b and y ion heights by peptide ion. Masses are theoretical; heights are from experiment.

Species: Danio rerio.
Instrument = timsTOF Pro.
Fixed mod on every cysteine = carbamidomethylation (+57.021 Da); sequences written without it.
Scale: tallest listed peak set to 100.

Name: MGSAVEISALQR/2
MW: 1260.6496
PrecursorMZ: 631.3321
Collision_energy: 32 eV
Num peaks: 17
276.101 27 b3
303.178 15 y2
347.138 27 b4
416.262 5 y3
446.207 31 b5
487.299 10 y4
574.331 50 y5
575.249 8 b6
687.415 73 y6
688.333 4 b7
775.365 10 b8
816.457 100 y7
846.403 4 b9
915.526 31 y8
986.563 18 y9
1073.595 7 y10
1130.616 4 y11

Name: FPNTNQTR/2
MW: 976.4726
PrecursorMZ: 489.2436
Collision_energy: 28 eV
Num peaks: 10
245.128 51 b2
276.167 66 y2
404.225 58 y3
460.219 28 b4
518.268 51 y4
574.262 21 b5
619.316 73 y5
702.321 46 b6
733.359 100 y6
830.411 49 y7

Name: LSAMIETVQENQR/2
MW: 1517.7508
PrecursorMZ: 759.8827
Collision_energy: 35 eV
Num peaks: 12
272.160 50 b3
403.201 100 b4
417.220 74 y3
516.285 11 b5
546.263 42 y4
645.328 51 b6
674.322 56 y5
773.390 24 y6
874.438 79 y7
973.502 26 b9
1003.480 36 y8
1116.564 37 y9

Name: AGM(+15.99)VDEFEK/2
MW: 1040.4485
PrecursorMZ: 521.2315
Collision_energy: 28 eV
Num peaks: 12
276.101 15 b3
276.155 27 y2
423.224 15 y3
490.197 8 b5
552.266 25 y4
619.239 12 b6
667.293 31 y5
766.308 10 b7
766.362 100 y6
895.350 19 b8
913.397 19 y7
970.419 18 y8

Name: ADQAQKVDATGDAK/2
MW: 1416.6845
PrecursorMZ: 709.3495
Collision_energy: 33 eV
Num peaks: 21
218.150 62 y2
315.130 38 b3
333.177 21 y3
386.167 86 b4
390.198 45 y4
491.246 31 y5
514.226 37 b5
562.283 38 y6
642.321 18 b6
677.310 100 y7
741.389 48 b7
776.378 89 y8
856.416 8 b8
904.473 38 y9
927.453 9 b9
1028.501 8 b10
1032.532 9 y10
1085.522 8 b11
1103.569 8 y11
1200.549 42 b12
1271.586 8 b13

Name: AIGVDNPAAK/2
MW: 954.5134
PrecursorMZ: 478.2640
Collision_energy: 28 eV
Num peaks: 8
242.150 15 b3
289.187 36 y3
386.240 47 y4
500.283 28 y5
615.310 37 y6
714.378 5 y7
738.378 12 b8
771.400 100 y8